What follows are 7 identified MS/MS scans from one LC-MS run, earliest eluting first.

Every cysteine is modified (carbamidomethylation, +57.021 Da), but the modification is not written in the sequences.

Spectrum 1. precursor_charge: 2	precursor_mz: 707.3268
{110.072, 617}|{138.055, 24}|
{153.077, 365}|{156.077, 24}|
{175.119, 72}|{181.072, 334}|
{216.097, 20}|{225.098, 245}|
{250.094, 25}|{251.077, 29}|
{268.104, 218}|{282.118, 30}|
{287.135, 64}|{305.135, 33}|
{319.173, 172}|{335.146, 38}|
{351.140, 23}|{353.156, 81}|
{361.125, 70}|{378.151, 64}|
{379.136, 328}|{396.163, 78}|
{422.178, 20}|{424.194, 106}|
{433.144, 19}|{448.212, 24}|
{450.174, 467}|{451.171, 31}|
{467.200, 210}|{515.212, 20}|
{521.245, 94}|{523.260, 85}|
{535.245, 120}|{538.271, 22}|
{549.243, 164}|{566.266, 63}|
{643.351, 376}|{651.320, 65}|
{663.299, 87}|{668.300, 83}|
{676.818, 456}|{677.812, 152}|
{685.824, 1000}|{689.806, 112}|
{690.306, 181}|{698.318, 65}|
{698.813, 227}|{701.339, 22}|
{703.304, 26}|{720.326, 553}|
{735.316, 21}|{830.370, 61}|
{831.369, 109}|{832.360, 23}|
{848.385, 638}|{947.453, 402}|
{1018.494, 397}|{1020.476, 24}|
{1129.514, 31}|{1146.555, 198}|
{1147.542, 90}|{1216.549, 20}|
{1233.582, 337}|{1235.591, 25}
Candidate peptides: {"[Carbamyl]-HSQAVQGQSEGSR": 0.99}
Calculated monoisotopic mass: 1412.6393 Da | Explained intensity: 64% | Bond coverage: 11 of 12 | Organism: Homo sapiens
Fragment matches:
- immonium H, 110.07
- a1, 153.08
- y1, 175.12
- b1, 181.07
- int. SQ, 216.10
- b2-H2O, 250.09
- b2, 268.10
- int. SQA, 287.14
- y3, 319.17
- b3-H2O, 378.15
- b3-NH3, 379.14
- b3, 396.16
- y4, 448.21
- b4-NH3, 450.17
- b4, 467.20
- y5, 535.25
- a5, 538.27
- b5-NH3, 549.24
- b5, 566.27
- y6, 663.30
- prec-H2O^2, 698.32
- prec-NH3^2, 698.81
- y7-NH3, 703.30
- y7, 720.33
- y8-H2O, 830.37
- y8, 848.39
- y9, 947.45
- y10, 1018.49
- y11-NH3, 1129.51
- y11, 1146.56
- y12-NH3, 1216.55
- y12, 1233.58

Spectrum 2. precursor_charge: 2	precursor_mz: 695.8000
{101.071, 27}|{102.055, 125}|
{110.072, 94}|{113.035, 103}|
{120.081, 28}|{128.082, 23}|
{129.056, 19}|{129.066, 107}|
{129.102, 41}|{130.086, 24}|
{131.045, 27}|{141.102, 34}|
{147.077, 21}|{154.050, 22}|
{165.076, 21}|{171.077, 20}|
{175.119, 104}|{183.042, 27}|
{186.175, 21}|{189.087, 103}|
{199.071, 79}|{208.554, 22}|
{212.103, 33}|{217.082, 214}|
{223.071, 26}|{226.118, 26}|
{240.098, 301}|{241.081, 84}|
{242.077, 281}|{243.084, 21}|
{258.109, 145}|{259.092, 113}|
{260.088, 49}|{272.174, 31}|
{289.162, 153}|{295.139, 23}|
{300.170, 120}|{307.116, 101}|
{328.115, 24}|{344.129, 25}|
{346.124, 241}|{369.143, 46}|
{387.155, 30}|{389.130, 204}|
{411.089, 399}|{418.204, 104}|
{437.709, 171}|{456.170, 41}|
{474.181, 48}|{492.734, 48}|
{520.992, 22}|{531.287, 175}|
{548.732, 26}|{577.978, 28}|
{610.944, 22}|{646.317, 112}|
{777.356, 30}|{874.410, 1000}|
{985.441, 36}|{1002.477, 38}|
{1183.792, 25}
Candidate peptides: {"[Carbamyl]-SEEQPMDLENR": 0.99}
Calculated monoisotopic mass: 1389.5831 Da | Explained intensity: 61% | Bond coverage: 10 of 10 | Organism: Homo sapiens
Fragment matches:
- immonium Q, 101.07
- immonium E, 102.06
- b1, 131.05
- y1, 175.12
- int. QP, 226.12
- int. EQ-H2O, 240.10
- int. EE-H2O, 241.08
- b2-H2O, 242.08
- int. EQ, 258.11
- int. EE, 259.09
- b2, 260.09
- y2, 289.16
- int. PMD, 344.13
- int. EEQ-H2O, 369.14
- int. EEQ, 387.16
- b3, 389.13
- y3, 418.20
- y7^2, 437.71
- y8-H2O^2, 492.73
- y4, 531.29
- y5, 646.32
- y6, 777.36
- y7, 874.41
- y8-NH3, 985.44
- y8, 1002.48

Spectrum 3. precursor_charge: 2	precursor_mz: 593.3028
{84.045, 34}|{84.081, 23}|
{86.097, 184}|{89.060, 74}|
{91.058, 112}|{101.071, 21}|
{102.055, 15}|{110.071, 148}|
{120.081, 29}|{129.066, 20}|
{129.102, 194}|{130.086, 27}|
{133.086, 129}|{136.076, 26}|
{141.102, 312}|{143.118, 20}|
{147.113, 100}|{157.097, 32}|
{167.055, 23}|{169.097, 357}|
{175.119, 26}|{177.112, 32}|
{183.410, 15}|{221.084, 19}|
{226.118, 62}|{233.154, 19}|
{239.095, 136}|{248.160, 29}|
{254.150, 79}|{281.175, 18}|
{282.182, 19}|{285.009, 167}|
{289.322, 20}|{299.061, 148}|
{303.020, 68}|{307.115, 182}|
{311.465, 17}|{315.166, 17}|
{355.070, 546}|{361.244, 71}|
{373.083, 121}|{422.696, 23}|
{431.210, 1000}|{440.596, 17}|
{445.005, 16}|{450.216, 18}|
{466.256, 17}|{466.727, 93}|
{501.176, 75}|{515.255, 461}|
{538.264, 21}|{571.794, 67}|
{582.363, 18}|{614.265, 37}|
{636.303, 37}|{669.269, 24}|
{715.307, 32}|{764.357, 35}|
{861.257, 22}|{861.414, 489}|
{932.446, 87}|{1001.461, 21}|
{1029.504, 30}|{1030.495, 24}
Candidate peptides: {"[Carbamyl]-IPAPQCDITK": 0.99}
Calculated monoisotopic mass: 1184.5860 Da | Explained intensity: 62% | Bond coverage: 8 of 9 | Organism: Homo sapiens
Fragment matches:
- immonium Q-NH3, 84.05
- immonium K-NH3, 84.08
- immonium L/I, 86.10
- immonium Q, 101.07
- a1, 129.10
- y1-NH3, 130.09
- int. PA-CO, 141.10
- y1, 147.11
- b1, 157.10
- int. PA, 169.10
- int. PQ, 226.12
- y2, 248.16
- b2, 254.15
- y3, 361.24
- y7-NH3^2, 422.70
- y7^2, 431.21
- y8^2, 466.73
- int. PQCD, 501.18
- y9^2, 515.26
- y5, 636.30
- int. PAPQCD, 669.27
- int. PQCDIT, 715.31
- y6, 764.36
- y7, 861.41
- y8, 932.45
- y9, 1029.50

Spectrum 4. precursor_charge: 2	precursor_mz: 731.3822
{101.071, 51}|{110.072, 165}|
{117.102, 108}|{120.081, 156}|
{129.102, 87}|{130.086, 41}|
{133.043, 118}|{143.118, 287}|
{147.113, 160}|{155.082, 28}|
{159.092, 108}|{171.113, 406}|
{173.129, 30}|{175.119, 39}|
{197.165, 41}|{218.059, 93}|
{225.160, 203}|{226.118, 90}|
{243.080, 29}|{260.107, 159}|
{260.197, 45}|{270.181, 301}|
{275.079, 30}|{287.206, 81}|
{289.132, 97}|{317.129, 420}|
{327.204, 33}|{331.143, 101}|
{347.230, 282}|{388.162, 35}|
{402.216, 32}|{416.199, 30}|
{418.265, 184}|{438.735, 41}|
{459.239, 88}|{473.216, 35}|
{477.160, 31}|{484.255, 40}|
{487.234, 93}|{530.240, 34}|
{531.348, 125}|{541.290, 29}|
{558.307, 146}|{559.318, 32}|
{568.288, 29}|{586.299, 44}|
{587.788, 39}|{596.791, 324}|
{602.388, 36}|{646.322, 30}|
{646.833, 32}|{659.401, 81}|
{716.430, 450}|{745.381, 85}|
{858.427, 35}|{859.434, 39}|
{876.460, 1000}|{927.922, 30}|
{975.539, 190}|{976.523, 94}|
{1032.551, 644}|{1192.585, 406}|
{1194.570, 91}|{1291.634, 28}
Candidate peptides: {"GLVCGVCGGALASLK": 0.99}
Calculated monoisotopic mass: 1460.7480 Da | Explained intensity: 77% | Bond coverage: 13 of 14 | Organism: Homo sapiens
Fragment matches:
- y1-H2O, 129.10
- y1-NH3, 130.09
- immonium C(cam), 133.04
- a2, 143.12
- y1, 147.11
- b2, 171.11
- int. CG, 218.06
- int. VC, 260.11
- y2, 260.20
- b3, 270.18
- int. CGG, 275.08
- int. VCG, 317.13
- y3, 347.23
- int. VCGV, 416.20
- y4, 418.27
- y9^2, 438.74
- a5, 459.24
- int. CGVC, 477.16
- b5, 487.23
- y5, 531.35
- a6, 558.31
- b6-H2O, 568.29
- b6, 586.30
- y12-H2O^2, 587.79
- y12^2, 596.79
- y6, 602.39
- y13^2, 646.32
- y7, 659.40
- y8, 716.43
- y9-NH3, 859.43
- y9, 876.46
- y10, 975.54
- y11, 1032.55
- y12, 1192.59
- y13, 1291.63

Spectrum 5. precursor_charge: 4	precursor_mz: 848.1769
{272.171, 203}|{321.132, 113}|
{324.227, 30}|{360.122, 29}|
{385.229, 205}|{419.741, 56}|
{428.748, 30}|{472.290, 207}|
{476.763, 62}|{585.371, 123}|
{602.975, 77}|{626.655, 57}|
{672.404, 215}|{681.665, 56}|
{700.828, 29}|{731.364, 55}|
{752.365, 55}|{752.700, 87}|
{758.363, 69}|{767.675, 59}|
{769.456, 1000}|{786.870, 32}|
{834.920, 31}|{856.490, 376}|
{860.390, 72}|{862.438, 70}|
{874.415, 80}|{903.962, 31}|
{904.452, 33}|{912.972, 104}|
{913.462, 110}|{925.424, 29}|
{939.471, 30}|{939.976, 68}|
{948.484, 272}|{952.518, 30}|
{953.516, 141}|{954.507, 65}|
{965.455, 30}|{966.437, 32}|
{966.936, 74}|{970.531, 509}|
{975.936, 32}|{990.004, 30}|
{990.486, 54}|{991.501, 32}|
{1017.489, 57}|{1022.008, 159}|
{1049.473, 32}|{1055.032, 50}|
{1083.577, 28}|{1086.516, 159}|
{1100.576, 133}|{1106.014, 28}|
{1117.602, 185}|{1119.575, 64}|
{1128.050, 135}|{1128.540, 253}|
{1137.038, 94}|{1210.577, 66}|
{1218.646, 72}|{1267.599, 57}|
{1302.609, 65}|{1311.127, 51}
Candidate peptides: {"IPLPPHLCRPMPAQDTAM[Oxidation]ETFNSPSLSLPR": 0.99}
Calculated monoisotopic mass: 3388.6730 Da | Explained intensity: 80% | Bond coverage: 15 of 29 | Organism: Homo sapiens
Fragment matches:
- y2, 272.17
- b3, 324.23
- y7^2, 385.23
- y8-H2O^2, 419.74
- y8^2, 428.75
- y4, 472.29
- y9-H2O^2, 476.76
- y5, 585.37
- y6, 672.40
- b18^3, 681.67
- b20^3, 758.36
- y7, 769.46
- y8, 856.49
- b15^2, 862.44
- b23^3, 874.42
- b16-H2O^2, 903.96
- b16-NH3^2, 904.45
- b16^2, 912.97
- b17-H2O^2, 939.47
- b17-NH3^2, 939.98
- b17^2, 948.48
- y9-H2O, 952.52
- y9-NH3, 953.52
- y9, 970.53
- y26^3, 990.49
- b18^2, 1022.01
- b19^2, 1086.52
- y10-NH3, 1100.58
- y10, 1117.60
- b20-H2O^2, 1128.05
- b20-NH3^2, 1128.54
- b20^2, 1137.04
- b21^2, 1210.58
- y11, 1218.65
- b22^2, 1267.60
- b23-NH3^2, 1302.61
- b23^2, 1311.13

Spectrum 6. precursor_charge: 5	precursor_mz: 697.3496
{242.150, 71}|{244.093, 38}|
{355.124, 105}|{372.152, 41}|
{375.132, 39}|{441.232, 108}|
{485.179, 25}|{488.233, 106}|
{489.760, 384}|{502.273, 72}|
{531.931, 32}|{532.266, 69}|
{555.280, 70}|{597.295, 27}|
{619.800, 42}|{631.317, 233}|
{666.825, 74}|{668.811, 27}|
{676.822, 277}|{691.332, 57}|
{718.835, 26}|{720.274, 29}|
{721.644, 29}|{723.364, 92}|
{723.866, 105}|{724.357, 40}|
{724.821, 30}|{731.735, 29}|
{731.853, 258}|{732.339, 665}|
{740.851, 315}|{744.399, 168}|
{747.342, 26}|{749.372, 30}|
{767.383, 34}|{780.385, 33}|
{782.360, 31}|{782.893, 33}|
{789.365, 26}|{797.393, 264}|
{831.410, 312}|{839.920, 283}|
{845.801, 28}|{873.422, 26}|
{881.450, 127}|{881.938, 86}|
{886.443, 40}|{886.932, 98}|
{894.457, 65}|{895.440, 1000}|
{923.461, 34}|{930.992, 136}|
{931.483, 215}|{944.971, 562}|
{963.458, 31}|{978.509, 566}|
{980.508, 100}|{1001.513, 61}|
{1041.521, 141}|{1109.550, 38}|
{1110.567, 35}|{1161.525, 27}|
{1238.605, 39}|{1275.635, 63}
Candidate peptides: {"IIELCHQFPHGITDQVIQNEMPHIEAQQR with an M+1 precursor": 0.90}
Calculated monoisotopic mass: 3480.7031 Da | Explained intensity: 75% | Bond coverage: 17 of 28 | Organism: Homo sapiens
Fragment matches:
- int. IQ, 242.15
- int. DQ, 244.09
- int. QNE, 372.15
- int. NEM, 375.13
- y7^2, 441.23
- y8^2, 489.76
- y4, 502.27
- y13^3, 531.93
- y13^3+i, 532.27
- y9^2, 555.28
- b15^3, 597.30
- y10^2, 619.80
- y5, 631.32
- b11^2, 666.83
- y11^2, 676.82
- b12^2, 723.36
- b12^2+i, 723.87
- y12-NH3^2, 732.34
- y12^2, 740.85
- y6, 744.40
- y13^2, 797.39
- b14^2, 831.41
- y7, 881.45
- b15-NH3^2, 886.93
- b7, 894.46
- b15^2, 895.44
- b16^2, 944.97
- y8, 978.51
- b17^2, 1001.51
- b8, 1041.52
- y9, 1109.55
- b10, 1275.64

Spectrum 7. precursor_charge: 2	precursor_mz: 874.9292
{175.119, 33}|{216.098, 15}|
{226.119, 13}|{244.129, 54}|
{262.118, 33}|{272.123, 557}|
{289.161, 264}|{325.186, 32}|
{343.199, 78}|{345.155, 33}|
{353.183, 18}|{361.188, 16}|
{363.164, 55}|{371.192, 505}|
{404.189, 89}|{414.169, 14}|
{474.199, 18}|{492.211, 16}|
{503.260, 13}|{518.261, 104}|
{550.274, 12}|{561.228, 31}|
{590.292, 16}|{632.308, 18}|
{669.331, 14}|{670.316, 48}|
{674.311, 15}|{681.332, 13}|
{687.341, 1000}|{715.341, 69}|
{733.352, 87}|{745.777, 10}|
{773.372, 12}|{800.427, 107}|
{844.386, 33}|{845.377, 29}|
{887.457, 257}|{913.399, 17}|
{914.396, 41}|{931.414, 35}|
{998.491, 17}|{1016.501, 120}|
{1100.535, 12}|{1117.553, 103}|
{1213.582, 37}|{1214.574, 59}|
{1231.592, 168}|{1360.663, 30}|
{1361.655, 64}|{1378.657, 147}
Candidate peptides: {"[Carbamyl]-DLVFNTESLPSVDNR": 0.99}
Calculated monoisotopic mass: 1747.8377 Da | Explained intensity: 92% | Bond coverage: 13 of 14 | Organism: Homo sapiens
Fragment matches:
- y1, 175.12
- int. NT, 216.10
- a2, 244.13
- int. FN, 262.12
- b2, 272.12
- y2, 289.16
- a3, 343.20
- int. FNT-H2O, 345.16
- b3-H2O, 353.18
- int. VFN, 361.19
- int. FNT, 363.16
- b3, 371.19
- y3, 404.19
- int. FNTE, 492.21
- y4, 503.26
- b4, 518.26
- y10-H2O^2, 550.27
- y5, 590.29
- b5, 632.31
- y6-H2O, 669.33
- y6-NH3, 670.32
- y6, 687.34
- b6-H2O, 715.34
- b6, 733.35
- y7, 800.43
- b7-H2O, 844.39
- y8, 887.46
- b8-H2O, 931.41
- y9-H2O, 998.49
- y9, 1016.50
- y10, 1117.55
- y11-H2O, 1213.58
- y11-NH3, 1214.57
- y11, 1231.59
- y12, 1378.66

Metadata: The biological source of the sample is Homo sapiens. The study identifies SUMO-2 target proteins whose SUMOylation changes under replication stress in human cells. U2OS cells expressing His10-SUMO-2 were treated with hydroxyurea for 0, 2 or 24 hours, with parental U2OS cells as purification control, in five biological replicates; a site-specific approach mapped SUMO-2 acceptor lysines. The protease here was trypsin. Fragmented using HCD.